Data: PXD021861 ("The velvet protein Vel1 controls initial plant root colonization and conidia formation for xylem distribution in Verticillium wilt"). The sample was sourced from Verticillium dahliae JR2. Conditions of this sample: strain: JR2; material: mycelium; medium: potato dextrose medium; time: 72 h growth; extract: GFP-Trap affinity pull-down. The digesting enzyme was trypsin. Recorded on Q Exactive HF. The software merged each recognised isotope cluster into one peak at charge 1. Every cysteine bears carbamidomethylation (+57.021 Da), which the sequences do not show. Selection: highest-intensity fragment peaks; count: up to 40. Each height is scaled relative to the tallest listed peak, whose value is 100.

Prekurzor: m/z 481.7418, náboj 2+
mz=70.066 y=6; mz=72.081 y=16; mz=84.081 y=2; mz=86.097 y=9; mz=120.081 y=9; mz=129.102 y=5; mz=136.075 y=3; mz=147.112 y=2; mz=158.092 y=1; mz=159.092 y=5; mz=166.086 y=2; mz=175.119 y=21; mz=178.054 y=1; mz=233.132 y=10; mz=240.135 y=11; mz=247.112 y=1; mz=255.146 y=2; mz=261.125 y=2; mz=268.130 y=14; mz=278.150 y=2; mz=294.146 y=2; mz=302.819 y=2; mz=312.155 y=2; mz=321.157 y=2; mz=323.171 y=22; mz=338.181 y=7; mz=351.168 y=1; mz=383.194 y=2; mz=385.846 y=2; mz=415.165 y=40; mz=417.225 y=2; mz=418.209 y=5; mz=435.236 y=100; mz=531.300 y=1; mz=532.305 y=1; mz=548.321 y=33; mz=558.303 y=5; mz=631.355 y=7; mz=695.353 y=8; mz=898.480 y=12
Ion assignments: y1+ +R 175.12 | y2+ +Y 338.18 | y3+ +P 435.24 | y4+ +L 548.32 | y5+ +M(+15.99) 695.35 | b3+ +(-17.03)-QGV 268.13 | b4+ +M(+15.99) 415.17 | y1-NH3+ 158.09 | y2-NH3+ 321.16 | y3-H2O+ 417.23 | y3-NH3+ 418.21 | y4-NH3+ 531.30 | y5-CH4SO+ 631.36 | b4-CH4SO+ 351.17 | a3+ 240.14 | internal M(+15.99)L-CO 233.13 | internal VM(+15.99) 247.11 | internal M(+15.99)L 261.13 | imm. P 70.07 | imm. V 72.08 | imm. L/I 86.10 | imm. Y 136.08
Best match: (-17.03)-QGVM(+15.99)LPYR
Probability: 0.99
Modified residues: cyclisation to pyroglutamate on the N-terminus and oxidation on M4
Precursor mass error: -0.1 ppm
Backbone bonds with an ion: 5 of 7
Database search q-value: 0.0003
Order not shown by the fragments: Q1-V3